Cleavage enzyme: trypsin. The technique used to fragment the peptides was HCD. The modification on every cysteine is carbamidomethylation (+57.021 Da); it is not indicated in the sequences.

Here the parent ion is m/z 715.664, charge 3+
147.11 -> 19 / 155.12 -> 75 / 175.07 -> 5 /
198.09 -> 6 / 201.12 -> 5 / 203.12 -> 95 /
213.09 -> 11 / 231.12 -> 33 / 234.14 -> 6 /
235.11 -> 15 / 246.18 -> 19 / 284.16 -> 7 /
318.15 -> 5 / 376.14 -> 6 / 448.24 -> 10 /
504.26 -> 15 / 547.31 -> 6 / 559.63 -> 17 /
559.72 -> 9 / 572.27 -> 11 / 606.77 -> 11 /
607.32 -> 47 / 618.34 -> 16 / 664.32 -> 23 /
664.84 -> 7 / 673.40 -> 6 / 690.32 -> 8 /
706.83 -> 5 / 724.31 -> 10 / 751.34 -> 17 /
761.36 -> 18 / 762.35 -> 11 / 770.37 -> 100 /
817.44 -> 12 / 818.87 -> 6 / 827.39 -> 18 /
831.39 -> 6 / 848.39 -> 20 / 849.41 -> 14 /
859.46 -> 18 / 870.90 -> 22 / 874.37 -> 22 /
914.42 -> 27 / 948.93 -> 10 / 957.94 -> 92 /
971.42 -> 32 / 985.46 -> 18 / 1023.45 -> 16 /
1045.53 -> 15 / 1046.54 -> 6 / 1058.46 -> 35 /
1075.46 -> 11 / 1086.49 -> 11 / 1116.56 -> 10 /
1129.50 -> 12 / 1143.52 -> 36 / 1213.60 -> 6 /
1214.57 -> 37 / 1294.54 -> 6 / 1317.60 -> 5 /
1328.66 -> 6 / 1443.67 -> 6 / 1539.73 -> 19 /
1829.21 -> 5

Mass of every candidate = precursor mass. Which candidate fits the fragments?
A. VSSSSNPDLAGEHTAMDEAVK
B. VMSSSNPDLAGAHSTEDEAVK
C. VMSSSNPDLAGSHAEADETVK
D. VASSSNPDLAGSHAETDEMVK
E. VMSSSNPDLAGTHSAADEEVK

E = VMSSSNPDLAGTHSAADEEVK.

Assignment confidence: secure, 99%
Fragment assignments:
147.11: y1
175.07: internal SS
203.12: a2
213.09: internal PD
231.12: b2
246.18: y2
318.15: b3
376.14: internal SSSN
504.26: y4
572.27: y11 2+
664.32: y13 2+
690.32: y6
761.36: y7
770.37: y15 2+
818.87: y16-NH3 2+
827.39: y16 2+
831.39: y8-NH3
848.39: y8
870.90: y17 2+
914.42: y18 2+
948.93: y19-H2O 2+
957.94: y19 2+
985.46: y9
1023.45: y20 2+
1086.49: y10
1143.52: y11
1214.57: y12
1539.73: y15